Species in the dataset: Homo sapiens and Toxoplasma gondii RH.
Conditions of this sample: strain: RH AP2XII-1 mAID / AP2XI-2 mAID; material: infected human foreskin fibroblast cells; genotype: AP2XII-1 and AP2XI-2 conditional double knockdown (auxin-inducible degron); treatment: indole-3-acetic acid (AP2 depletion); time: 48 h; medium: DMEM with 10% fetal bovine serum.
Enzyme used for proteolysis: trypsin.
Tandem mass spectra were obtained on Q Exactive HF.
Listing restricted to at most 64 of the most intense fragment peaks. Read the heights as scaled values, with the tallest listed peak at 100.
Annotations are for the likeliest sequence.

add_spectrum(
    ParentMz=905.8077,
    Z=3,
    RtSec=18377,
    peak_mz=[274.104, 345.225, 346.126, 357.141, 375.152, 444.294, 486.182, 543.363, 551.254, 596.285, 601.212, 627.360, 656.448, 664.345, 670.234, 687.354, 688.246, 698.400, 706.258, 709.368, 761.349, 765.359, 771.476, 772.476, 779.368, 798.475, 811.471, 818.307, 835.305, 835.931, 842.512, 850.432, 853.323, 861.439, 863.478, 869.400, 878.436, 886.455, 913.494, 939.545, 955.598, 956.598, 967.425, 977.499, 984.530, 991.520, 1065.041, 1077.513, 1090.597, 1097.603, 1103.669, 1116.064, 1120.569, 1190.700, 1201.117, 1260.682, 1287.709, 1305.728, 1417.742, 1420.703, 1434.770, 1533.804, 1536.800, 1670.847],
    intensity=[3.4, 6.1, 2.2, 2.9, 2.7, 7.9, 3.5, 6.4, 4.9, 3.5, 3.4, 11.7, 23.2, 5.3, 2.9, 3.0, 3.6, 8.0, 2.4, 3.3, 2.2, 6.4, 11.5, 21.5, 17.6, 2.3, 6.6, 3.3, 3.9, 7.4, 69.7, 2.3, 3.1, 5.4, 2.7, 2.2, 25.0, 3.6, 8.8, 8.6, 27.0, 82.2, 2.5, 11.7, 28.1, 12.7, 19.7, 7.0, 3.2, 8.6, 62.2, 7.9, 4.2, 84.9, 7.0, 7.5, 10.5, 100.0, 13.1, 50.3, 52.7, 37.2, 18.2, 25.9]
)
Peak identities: y5 (687.354), y8 +PLS (984.530), y9 +L (1097.603), y10 +Y (1260.682), y11 +C[Carbamidomethyl] (1420.703), y12 +I (1533.804), y13 +H (1670.847), y13 2+ (835.931), y17 2+ (1065.041)
Leading candidate: TTLGITPDFVHIC[Carbamidomethyl]YLPLSHVFER
Chance of being right: 90%
Chemical formula: C126H191N31O34S; Precursor error: +4.5 ppm; Share of listed intensity explained: 19%; Backbone bonds with an ion: 8 of 22; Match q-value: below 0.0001; Species: Toxoplasma gondii; Stretches of unproven order: T1-T6, P7-V10, P16-S18, H19-R23
Another precursor seems to contribute: SGETEDSFIADLVVGLR, charge 2, m/z 904.46; its peaks: b3 (274.104), y3 (345.225), b4 (375.152), y4 (444.294), y5 (543.363), y6 (656.448), b7 (706.258), y7 (771.476), y8 (842.512), b8 (853.323), y9 (955.598)